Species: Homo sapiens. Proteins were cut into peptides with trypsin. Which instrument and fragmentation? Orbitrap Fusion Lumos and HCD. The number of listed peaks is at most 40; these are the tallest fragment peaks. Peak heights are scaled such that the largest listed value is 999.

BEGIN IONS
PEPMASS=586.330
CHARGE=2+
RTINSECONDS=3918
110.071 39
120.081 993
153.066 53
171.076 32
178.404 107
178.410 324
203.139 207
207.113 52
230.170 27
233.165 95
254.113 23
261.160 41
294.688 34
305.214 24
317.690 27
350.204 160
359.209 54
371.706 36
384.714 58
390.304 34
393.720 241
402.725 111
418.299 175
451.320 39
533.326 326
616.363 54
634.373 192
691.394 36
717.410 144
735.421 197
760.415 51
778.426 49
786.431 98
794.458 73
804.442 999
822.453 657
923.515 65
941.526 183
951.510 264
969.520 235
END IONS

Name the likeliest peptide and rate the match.
(tmtpro)-IDTTSFLA
Assignment confidence: 0.99

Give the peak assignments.
120.081 imm. F
203.139 y2
233.165 int. FL-CO
261.160 int. FL
305.214 whole tag
350.204 y3
390.304 a1
418.299 b1
533.326 b2
616.363 b3-H2O
634.373 b3
717.410 b4-H2O
735.421 b4
794.458 a5
804.442 b5-H2O
822.453 b5
941.526 a6
951.510 b6-H2O
969.520 b6

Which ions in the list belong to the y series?
y2 and y3.

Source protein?
Outer kinetochore KNL1 complex subunit KNL1 (KNL1, Q8NG31), residues 203 to 210.

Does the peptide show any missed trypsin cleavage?
There are none.

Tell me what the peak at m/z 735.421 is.
Identity of m/z 735.421: b4 - the first 4 residues (IDTT), charge 1+.